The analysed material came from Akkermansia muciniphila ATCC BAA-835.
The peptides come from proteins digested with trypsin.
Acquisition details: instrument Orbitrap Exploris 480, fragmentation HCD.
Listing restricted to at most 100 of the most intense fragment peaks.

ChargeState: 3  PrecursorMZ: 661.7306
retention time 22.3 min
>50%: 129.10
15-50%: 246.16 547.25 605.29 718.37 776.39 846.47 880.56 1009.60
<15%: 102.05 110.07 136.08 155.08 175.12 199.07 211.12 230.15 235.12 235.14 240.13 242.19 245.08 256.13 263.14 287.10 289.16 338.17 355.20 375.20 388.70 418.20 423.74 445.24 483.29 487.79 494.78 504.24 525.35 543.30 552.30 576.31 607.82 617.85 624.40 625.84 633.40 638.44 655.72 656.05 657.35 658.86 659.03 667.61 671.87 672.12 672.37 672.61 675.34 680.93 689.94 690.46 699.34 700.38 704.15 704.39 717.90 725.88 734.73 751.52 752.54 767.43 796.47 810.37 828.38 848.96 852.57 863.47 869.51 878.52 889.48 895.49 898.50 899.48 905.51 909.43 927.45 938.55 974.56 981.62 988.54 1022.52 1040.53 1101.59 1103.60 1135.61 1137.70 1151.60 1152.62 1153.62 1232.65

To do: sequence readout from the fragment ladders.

At charge 3+, a precursor m/z of 661.7306 gives a neutral mass of 1982.170 Da.

The y series is read from the C-terminus and starts from water plus a proton (19.018):
y1 175.12: +156.10 = R
y2 246.16: +71.04 = A
y3 375.20: +129.04 = E
y4 504.24: +129.04 = E
y5 605.29: +101.05 = T
y6 718.37: +113.08 = L/I
y7 846.47: +128.10 = K
y8 974.56: +128.09 = K
y9 1103.60: +129.04 = E
y10 1232.65: +129.05 = E
Remainder from the last y ion to MH+: 750.53 = unidentified residues

b series, N-terminal residue first, counted from a proton (1.007):
b(n) 525.35: +524.34 = unidentified residues
b(n) 638.44: +113.09 = L/I
b(n) 751.52: +113.08 = L/I
b(n) 880.56: +129.04 = E
b(n) 1009.60: +129.04 = E
b(n) 1137.70: +128.10 = K

That gives (524.34 Da)LLEEKKLTEEAR; these steps do not settle the rest. Any L could be I.

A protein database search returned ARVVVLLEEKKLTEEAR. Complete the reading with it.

Gap 524.34 -> ARVVV (524.343)
The peptide's calculated mass is 1982.152 Da.

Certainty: 0.90
Peak identities: 102.05 = imm E, 175.12 = y(1), 211.12 = b(2)-NH3, 242.19 = int. KL, 246.16 = y(2), 375.20 = y(3), 423.74 = y(7)²⁺, 487.79 = y(8)²⁺, 504.24 = y(4), 525.35 = b(5), 543.30 = y(9)-H2O²⁺, 552.30 = y(9)²⁺, 605.29 = y(5), 607.82 = y(10)-H2O²⁺, 633.40 = b(11)²⁺, 638.44 = b(6), 655.72 = parent-H2O³⁺, 656.05 = parent-NH3³⁺, 680.93 = b(12)-H2O²⁺, 689.94 = b(12)²⁺, 718.37 = y(6), 751.52 = b(7), 796.47 = b(14)-NH3²⁺, 846.47 = y(7), 852.57 = a(8), 869.51 = b(15)²⁺, 878.52 = y(15)²⁺, 880.56 = b(8), 974.56 = y(8), 1009.60 = b(9), 1103.60 = y(9), 1137.70 = b(10), 1232.65 = y(10)